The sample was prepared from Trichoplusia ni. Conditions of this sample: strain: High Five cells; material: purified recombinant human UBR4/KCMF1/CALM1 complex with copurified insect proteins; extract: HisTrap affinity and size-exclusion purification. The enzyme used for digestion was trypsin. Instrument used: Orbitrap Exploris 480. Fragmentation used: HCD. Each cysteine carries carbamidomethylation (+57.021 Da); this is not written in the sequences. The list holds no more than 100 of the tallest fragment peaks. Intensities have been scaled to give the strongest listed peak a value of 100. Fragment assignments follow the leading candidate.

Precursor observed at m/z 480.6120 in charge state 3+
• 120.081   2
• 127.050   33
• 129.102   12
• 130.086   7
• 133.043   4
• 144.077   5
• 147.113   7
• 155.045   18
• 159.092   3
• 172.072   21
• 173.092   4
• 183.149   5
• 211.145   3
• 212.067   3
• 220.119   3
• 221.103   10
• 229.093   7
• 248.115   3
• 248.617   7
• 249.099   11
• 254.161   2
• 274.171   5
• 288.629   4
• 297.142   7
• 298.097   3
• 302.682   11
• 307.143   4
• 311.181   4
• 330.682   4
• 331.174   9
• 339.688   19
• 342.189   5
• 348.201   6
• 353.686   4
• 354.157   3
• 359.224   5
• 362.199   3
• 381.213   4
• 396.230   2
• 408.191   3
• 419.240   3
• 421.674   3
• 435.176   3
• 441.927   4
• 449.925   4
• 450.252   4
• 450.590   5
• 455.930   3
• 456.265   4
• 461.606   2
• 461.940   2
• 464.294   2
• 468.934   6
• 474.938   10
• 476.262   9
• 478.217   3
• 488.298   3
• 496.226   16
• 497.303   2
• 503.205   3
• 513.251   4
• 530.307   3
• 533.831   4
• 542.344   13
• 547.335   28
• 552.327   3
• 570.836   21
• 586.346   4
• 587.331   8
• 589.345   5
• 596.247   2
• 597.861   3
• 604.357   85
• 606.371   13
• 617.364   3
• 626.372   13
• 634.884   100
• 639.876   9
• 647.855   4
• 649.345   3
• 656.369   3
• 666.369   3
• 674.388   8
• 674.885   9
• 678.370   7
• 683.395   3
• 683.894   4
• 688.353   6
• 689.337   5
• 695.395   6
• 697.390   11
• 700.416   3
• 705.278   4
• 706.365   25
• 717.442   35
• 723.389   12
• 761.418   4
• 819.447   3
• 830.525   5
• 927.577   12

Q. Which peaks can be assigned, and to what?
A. 147.113 -> y1 +K | 547.335 -> y4 +PRF | 274.171 -> y4²⁺ | 604.357 -> y5 +G | 302.682 -> y5²⁺ | 717.442 -> y6 +L | 359.224 -> y6²⁺ | 830.525 -> y7 +L | 927.577 -> y8 +P | 464.294 -> y8²⁺ | 542.344 -> y9²⁺ +R | 606.371 -> y10²⁺ +Q | 634.884 -> y11²⁺ +G | 461.606 -> y12³⁺ +N | 172.072 -> b2 +GN | 229.093 -> b3 +G | 513.251 -> b5 +QR | 723.389 -> b7 +PL | 362.199 -> b7²⁺ | 129.102 -> y1-H2O | 130.086 -> y1-NH3 | 530.307 -> y4-NH3 | 587.331 -> y5-NH3 | 700.416 -> y6-NH3 | 533.831 -> y9-NH3²⁺ | 597.861 -> y10-NH3²⁺ | 626.372 -> y11-NH3²⁺ | 683.395 -> y12-NH3²⁺ | 155.045 -> b2-NH3 | 212.067 -> b3-NH3 | 496.226 -> b5-NH3 | 248.617 -> b5-NH3²⁺ | 297.142 -> b6-NH3²⁺ | 706.365 -> b7-NH3 | 353.686 -> b7-NH3²⁺ | 819.447 -> b8-NH3 | 144.077 -> a2 | 695.395 -> a7 | 474.938 -> p-NH3³⁺ | 183.149 -> internal PL-CO | 211.145 -> internal PL | 254.161 -> internal RP | 311.181 -> internal GPR | 342.189 -> internal GQR | 120.081 -> F immonium | 461.940 -> y12³⁺ M+1 | 683.894 -> y12-NH3²⁺ M+1

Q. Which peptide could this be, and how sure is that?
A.
- GNGQRPLLGPRFK	very high, 99%